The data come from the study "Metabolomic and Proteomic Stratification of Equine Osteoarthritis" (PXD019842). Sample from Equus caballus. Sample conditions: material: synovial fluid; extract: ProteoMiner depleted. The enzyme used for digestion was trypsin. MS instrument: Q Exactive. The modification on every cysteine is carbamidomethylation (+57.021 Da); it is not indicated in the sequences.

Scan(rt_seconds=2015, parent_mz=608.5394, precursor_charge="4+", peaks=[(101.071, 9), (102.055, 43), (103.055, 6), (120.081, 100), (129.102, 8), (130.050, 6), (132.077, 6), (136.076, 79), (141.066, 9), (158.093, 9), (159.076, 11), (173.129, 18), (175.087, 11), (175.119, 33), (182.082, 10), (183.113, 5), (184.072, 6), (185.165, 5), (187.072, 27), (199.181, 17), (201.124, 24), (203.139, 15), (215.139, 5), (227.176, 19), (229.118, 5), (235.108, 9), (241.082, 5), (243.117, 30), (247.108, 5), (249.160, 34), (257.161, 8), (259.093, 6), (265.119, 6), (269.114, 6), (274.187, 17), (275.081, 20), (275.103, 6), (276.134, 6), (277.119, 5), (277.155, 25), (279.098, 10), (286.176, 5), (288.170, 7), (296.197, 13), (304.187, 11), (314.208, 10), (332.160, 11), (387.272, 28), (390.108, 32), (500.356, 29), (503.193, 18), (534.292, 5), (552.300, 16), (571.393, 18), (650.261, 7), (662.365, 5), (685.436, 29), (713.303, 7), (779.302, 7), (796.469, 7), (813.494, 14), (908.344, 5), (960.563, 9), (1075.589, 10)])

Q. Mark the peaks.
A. 175.119 y1 +R | 274.187 y2 +V | 387.272 y3 +I | 500.356 y4 +L | 571.393 y5 +A | 685.436 y6 +N | 813.494 y7 +Q | 960.563 y8 +F | 1075.589 y9 +D | 275.081 b2 +NC | 390.108 b3 +D | 503.193 b4 +L | 650.261 b5 +F | 779.302 b6 +E | 908.344 b7 +E | 158.093 y1-NH3 | 257.161 y2-NH3 | 796.469 y7-NH3 | 159.076 internal GE-CO | 187.072 internal GE | 199.181 internal LI-CO | 201.124 internal DL-CO | 227.176 internal LI | 229.118 internal DL | 241.082 internal EE-H2O | 259.093 internal EE | 276.134 internal FQ | 277.119 internal FE | 279.098 internal YD | 101.071 immonium Q | 102.055 immonium E | 120.081 immonium F | 136.076 immonium Y

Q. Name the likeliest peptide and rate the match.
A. NCDLFEEVGEYDFQNALIVR
Est. probability: 99%

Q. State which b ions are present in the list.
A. b2, b3, b4, b5, b6 and b7.

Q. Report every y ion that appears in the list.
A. y1, y2, y3, y4, y5, y6, y7, y8 and y9.

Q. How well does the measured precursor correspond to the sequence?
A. Calculated m/z: 608.5363; error: +5.1 ppm.